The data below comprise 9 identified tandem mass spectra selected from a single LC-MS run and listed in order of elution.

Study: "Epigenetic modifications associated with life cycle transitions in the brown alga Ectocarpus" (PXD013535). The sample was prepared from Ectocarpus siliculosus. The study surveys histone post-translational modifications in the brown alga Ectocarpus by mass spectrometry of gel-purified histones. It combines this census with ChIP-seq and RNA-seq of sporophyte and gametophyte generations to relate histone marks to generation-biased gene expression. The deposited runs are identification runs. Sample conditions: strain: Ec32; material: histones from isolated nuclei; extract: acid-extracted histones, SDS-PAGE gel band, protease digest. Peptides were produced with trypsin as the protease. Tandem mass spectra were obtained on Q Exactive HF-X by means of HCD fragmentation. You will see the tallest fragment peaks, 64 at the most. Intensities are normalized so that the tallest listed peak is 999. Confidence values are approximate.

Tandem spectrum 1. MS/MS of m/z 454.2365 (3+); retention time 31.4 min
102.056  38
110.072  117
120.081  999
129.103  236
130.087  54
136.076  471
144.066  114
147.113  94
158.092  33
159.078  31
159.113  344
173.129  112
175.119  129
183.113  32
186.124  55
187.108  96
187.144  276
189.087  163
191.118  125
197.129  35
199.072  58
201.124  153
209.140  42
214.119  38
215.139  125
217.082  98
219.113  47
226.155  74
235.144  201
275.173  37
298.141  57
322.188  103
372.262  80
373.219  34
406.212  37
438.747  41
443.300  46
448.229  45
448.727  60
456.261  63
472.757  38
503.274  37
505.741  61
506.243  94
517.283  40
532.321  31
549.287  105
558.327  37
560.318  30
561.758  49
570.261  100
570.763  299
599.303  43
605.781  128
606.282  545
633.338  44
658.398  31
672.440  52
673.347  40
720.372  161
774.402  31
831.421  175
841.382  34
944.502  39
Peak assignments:
  129.103 y1-18
  831.421 y8
  189.087 a2
  217.082 b2
  147.113 y1
  372.262 y3
  199.072 b2-18
  298.141 b3-18
  130.087 y1-17
  443.300 y4
  448.229 p-18^3+
  673.347 y6
  944.502 y9
  472.757 y9^2+
  558.327 y5
  774.402 y7
Shortlist:
#1 DTVTLGTDDAPKK (confidence 90%)
Calculated monoisotopic mass: 1359.6882 Da

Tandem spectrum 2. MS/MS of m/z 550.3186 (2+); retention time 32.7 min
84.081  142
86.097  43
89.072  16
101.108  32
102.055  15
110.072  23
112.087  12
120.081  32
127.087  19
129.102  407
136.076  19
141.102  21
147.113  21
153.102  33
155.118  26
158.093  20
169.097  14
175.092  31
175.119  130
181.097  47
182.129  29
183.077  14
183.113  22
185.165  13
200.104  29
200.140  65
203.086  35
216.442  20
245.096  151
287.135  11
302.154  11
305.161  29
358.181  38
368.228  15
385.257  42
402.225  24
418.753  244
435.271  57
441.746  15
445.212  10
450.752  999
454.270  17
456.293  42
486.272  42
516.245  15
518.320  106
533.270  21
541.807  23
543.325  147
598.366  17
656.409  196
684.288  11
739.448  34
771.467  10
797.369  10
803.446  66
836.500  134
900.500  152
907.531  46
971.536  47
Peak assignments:
  450.752 y8^2+
  418.753 y8-64^2+
  656.409 y6
  900.500 y8
  245.096 PM(ox) internal
  543.325 y5
  84.081 imm K-17
  836.500 y8-64
  175.119 y1
  518.320 p-64^2+
  803.446 y7
  200.140 b2
  971.536 y9
  907.531 y9-64
  86.097 imm L/I
  456.293 y4
  385.257 y3
  486.272 y9^2+
  358.181 PM(ox)L internal
  739.448 y7-64
  101.108 a1
  182.129 b2-18
  402.225 y7^2+
  541.807 p-17^2+
  183.113 b2-17
  141.102 AP-28 internal
  158.093 y1-17
  454.270 y9-64^2+
  441.746 y8-18^2+
  516.245 PM(ox)LSA internal
  368.228 y3-17
  169.097 AP internal
  112.087 imm R-17
  445.212 PM(ox)LS internal
Shortlist:
#1 KAPM(ox)LSAPLR (confidence 99%)
Calculated monoisotopic mass: 1098.6220 Da

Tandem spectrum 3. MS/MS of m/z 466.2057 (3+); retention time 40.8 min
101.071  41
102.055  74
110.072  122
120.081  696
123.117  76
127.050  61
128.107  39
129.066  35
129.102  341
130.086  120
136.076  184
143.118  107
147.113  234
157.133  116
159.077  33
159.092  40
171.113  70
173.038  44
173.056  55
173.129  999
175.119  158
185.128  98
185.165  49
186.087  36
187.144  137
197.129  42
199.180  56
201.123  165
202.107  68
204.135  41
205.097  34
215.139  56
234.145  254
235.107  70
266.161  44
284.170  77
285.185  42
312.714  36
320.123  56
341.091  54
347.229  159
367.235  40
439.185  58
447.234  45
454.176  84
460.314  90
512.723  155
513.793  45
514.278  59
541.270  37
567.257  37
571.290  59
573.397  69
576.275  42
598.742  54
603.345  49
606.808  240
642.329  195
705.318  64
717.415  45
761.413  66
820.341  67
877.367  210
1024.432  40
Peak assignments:
  173.129 a2
  120.081 imm F
  129.102 y1-18
  147.113 y1
  877.367 y7
  136.076 imm Y
  201.123 b2
  512.723 y8^2+
  110.072 imm H
  130.086 y1-17
  143.118 LG-28 internal
  284.170 y2
  102.055 imm E
  171.113 LG internal
  820.341 y6
  705.318 y5
  439.185 y7^2+
  320.123 GDF internal
  173.056 GD internal
  598.742 y10^2+
  447.234 y3
  266.161 y2-18
  576.275 y4
  1024.432 y8
  205.097 FG internal
Shortlist:
#1 SLGDFGDEEYHK (confidence 99%)
Calculated monoisotopic mass: 1395.5943 Da

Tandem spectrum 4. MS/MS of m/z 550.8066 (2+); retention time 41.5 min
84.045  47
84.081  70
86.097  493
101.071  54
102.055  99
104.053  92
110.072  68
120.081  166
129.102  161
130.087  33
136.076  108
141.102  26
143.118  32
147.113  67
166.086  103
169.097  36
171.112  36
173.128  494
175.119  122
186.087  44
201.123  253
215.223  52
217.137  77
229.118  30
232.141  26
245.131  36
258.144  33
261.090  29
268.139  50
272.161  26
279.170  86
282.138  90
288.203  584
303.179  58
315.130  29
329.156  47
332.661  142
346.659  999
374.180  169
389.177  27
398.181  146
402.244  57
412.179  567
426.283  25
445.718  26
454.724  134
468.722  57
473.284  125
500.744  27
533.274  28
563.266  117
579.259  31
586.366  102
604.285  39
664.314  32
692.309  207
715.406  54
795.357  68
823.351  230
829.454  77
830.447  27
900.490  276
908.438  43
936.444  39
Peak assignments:
  173.128 a2
  86.097 imm L/I
  900.490 y9
  201.123 b2
  473.284 y5
  175.119 y1
  586.366 y6
  102.055 imm E
  829.454 y8
  303.179 y3
  402.244 y4
  715.406 y7
  84.045 imm E-18
  315.130 ANE internal
  272.161 b3
  232.141 y2
Shortlist:
#1 TVANELAVAGR (confidence 99%)
Calculated monoisotopic mass: 1099.5986 Da
Probable co-eluting peptide: GDRPHEMIF, 2+, precursor 551.26. Ions: y1 166.086, y2 279.170, b3 329.156, b5 563.266, b6 692.309, b7 823.351

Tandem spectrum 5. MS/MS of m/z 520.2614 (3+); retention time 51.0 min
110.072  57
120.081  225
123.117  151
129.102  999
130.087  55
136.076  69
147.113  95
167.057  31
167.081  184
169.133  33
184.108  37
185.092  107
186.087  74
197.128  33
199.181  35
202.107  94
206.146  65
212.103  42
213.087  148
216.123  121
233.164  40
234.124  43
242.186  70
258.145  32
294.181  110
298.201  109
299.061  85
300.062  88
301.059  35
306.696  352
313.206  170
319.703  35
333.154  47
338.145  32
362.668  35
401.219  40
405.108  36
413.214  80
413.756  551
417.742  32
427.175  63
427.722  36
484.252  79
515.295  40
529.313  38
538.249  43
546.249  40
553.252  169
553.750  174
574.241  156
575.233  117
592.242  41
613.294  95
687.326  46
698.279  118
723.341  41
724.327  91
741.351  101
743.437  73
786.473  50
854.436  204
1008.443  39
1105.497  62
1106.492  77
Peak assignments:
  129.102 y1-18
  120.081 imm F
  854.436 y7
  574.241 b5-18
  575.233 b5-17
  741.351 y6
  147.113 y1
  613.294 y5
  724.327 y6-17
  413.214 y3
  484.252 y4
  427.175 b4-18
  110.072 imm H
  130.087 y1-17
  333.154 ANF internal
  687.326 b6-18
  723.341 y6-18
  427.722 y7^2+
  362.668 y6-17^2+
  338.145 EAH internal
  258.145 y2-18
Shortlist:
#1 QMANFILQEAHEK (confidence 99%)
Calculated monoisotopic mass: 1557.7610 Da

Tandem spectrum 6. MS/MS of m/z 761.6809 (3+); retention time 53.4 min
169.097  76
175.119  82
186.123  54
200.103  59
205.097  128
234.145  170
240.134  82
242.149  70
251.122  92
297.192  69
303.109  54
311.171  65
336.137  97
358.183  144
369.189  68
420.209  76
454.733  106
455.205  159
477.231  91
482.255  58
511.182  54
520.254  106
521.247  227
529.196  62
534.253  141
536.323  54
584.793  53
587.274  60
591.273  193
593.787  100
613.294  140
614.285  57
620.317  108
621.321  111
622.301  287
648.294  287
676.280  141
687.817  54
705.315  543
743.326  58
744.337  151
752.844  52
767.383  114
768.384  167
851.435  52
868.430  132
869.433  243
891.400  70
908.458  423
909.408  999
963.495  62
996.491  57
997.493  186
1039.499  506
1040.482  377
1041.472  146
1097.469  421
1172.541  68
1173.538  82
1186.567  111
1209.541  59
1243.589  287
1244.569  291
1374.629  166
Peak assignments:
  909.408 y11
  705.315 y9
  1039.499 b13
  908.458 b12
  1097.469 y13
  1243.589 b15
  622.301 b15^2+
  648.294 y8
  591.273 y7
  234.145 y2
  1374.629 b16
  455.205 y11^2+
  534.253 y6
  613.294 b15-18^2+
  205.097 FG internal
  1186.567 b14
  454.733 b12^2+
  520.254 b13^2+
  593.787 b14^2+
  336.137 GMF internal
  477.231 y5
  240.134 APA internal
  420.209 y4
  169.097 PA internal
  891.400 y11-18
  297.192 b3
  311.171 APAA internal
  687.817 b16^2+
  536.323 b6
  752.844 b17-17^2+
  851.435 b11
Shortlist:
#1 KPAPAASGGGGGMFGMFGGGGGGGESK (confidence 99%)
Calculated monoisotopic mass: 2282.0208 Da

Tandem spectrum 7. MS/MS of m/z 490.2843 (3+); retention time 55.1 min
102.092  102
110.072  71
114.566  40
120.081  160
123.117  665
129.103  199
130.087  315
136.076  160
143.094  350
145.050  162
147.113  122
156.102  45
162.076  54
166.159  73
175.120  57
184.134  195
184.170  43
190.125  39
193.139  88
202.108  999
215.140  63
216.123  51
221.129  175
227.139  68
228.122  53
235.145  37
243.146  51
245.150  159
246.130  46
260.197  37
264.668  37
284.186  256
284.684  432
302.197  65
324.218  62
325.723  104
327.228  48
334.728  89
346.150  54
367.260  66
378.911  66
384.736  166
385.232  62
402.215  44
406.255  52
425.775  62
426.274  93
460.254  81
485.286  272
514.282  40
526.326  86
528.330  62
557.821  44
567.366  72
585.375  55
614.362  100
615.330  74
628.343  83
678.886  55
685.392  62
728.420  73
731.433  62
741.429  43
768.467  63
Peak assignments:
  130.087 y1-17
  129.103 y1-18
  120.081 imm F
  147.113 y1
  628.343 b6
  460.254 b4
  615.330 y5
  728.420 y6
  110.072 imm H
  741.429 b7
  514.282 y4
Shortlist:
#1 KPSFPALLTHMVK (confidence 90%)
Calculated monoisotopic mass: 1467.8272 Da

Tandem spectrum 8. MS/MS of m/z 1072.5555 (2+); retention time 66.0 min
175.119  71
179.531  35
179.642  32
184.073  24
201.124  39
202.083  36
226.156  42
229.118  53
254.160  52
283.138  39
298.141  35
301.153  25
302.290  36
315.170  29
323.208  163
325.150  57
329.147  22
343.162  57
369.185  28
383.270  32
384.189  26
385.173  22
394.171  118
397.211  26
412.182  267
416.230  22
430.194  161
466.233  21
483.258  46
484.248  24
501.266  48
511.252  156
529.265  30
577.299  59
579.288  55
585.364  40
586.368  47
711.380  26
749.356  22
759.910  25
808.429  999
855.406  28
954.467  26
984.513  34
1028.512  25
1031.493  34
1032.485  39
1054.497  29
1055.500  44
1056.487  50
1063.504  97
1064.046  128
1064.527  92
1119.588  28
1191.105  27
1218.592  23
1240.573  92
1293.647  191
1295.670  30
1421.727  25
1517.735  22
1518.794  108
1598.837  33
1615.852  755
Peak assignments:
  808.429 y14^2+
  1615.852 y14
  412.182 b4-18
  1293.647 y11
  323.208 PPK internal
  430.194 b4
  511.252 b5-18
  1064.046 p-17^2+
  1518.794 y13
  175.119 y1
  343.162 b3
  325.150 b3-18
  579.288 y5
  229.118 b2
  501.266 a5
  226.156 PK internal
  283.138 VNS-18 internal
  201.124 a2
  202.083 NS internal
  1598.837 y14-17
  529.265 b5
  315.170 a3
  855.406 y7
  954.467 y8
  711.380 y12^2+
  1421.727 y12
  301.153 VNS internal
  759.910 y13^2+
  184.073 NS-18 internal
  416.230 y4
Shortlist:
#1 EVNSVPPKPLEVFEYGPSR (confidence 99%)
Calculated monoisotopic mass: 2143.0950 Da

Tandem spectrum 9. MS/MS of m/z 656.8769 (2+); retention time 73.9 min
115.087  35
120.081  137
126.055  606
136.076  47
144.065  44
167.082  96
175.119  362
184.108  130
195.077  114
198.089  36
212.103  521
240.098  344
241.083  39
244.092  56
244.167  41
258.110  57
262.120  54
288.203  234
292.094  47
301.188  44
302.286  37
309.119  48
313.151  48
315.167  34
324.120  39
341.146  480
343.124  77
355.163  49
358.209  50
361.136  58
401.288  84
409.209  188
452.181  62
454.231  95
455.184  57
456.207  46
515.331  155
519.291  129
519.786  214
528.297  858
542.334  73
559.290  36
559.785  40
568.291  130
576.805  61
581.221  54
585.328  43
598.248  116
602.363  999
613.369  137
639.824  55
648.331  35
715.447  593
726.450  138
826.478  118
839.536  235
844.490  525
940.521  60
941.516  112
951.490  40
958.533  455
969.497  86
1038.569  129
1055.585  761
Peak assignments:
  839.536 y9
  726.450 y8
  613.369 y7
  343.124 b4-18
  542.334 y6
  361.136 b4
  358.209 y4
  456.207 b5-18
  301.188 y3
  244.167 y2
Shortlist:
#1 ASDSILLAAIGGPK (confidence 90%)
Calculated monoisotopic mass: 1311.7398 Da